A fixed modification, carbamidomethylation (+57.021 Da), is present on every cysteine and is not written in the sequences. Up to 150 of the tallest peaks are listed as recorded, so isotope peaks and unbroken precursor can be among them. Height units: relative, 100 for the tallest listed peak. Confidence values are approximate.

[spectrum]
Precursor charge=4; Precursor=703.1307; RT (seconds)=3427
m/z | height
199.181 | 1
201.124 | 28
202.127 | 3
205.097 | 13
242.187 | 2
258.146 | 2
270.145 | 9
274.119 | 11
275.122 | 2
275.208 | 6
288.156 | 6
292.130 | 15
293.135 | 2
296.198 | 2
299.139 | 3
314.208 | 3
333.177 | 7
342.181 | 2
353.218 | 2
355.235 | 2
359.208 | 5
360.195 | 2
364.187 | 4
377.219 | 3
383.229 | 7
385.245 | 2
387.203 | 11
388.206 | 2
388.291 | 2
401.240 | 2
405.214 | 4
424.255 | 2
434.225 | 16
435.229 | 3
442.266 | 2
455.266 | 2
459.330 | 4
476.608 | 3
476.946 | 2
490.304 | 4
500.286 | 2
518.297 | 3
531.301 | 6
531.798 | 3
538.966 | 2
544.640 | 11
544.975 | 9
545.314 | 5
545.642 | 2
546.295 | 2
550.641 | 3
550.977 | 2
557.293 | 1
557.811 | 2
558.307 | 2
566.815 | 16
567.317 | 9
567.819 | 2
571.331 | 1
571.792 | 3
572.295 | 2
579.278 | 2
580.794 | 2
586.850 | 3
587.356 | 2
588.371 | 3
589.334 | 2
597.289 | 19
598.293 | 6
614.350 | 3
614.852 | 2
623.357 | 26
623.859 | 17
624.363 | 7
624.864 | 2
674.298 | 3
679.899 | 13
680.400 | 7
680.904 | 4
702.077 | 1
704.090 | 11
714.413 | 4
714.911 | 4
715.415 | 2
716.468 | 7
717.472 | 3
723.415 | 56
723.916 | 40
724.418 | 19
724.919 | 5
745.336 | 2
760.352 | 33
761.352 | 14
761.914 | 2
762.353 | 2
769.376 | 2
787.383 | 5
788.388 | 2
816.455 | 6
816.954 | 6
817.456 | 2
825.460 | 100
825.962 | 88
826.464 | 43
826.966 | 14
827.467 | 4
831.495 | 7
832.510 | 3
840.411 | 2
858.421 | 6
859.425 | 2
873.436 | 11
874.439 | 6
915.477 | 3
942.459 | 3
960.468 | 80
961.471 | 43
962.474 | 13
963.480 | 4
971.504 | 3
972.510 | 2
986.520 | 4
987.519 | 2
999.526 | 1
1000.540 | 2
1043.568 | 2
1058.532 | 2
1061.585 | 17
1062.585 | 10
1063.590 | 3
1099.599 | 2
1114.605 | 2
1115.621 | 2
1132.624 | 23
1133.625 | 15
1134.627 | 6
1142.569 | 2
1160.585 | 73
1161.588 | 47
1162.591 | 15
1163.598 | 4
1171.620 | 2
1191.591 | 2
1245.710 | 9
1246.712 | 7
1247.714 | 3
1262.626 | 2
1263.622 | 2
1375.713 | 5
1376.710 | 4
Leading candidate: RPEYSASQLKGFSLLATEDKEALKK (very likely)
Modified residues: none
Theoretical neutral mass: 2808.5022 Da
Mass error: -3.0 ppm
Bonds covered: 12 of 24
Protein match: Poly [ADP-ribose] polymerase 1 (PARP1, P09874)
Location: 173-197
Protein's organism: Homo sapiens
Precursor neutral mass: 2808.494 Da
Order taken from the database: R1-K10, G11-F12, T17-E18
Assigned peaks: 201.124 internal SL, 202.127 internal SL 13C, 205.097 internal GF, 242.187 internal LK, 258.146 internal KE, 274.119 internal GFS-H2O, 275.122 internal GFS-H2O 13C, 275.208 y2, 292.130 internal GFS, 293.135 internal GFS 13C, 296.198 internal SLL-H2O, 314.208 internal SLL, 385.245 internal SLLA, 388.291 y3, 405.214 internal GFSL, 442.266 internal KEAL, 459.330 y4, 531.301 y9++, 531.798 y9++ 13C, 550.641 y15+++, 550.977 y15+++ 13C, 557.811 y10-H2O++, 566.815 y10++, 567.317 y10++ 13C, 567.819 y10++ 13C2, 588.371 y5, 614.350 y11-H2O++, 614.852 y11-H2O++ 13C, 623.357 y11++, 623.859 y11++ 13C, 624.363 y11++ 13C2, 624.864 y11++ 13C3, 679.899 y12++, 680.400 y12++ 13C, 680.904 y12++ 13C2, 714.413 y13-H2O++, 714.911 y13-H2O++ 13C, 715.415 y13-H2O++ 13C2, 716.468 y6, 717.472 y6 13C, 723.415 y13++, 723.916 y13++ 13C, 724.418 y13++ 13C2, 724.919 y13++ 13C3, 816.455 y15-H2O++, 816.954 y15-H2O++ 13C, 817.456 y15-H2O++ 13C2, 825.460 y15++, 825.962 y15++ 13C, 826.464 y15++ 13C2, 826.966 y15++ 13C3, 831.495 y7, 1043.568 y9-H2O, 1061.585 y9, 1062.585 y9 13C, 1063.590 y9 13C2, 1114.605 y10-H2O, 1132.624 y10, 1133.625 y10 13C, 1134.627 y10 13C2, 1245.710 y11, 1246.712 y11 13C, 1247.714 y11 13C2

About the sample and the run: In terms of species, the sample is from Homo sapiens. How were the ions fragmented? By HCD.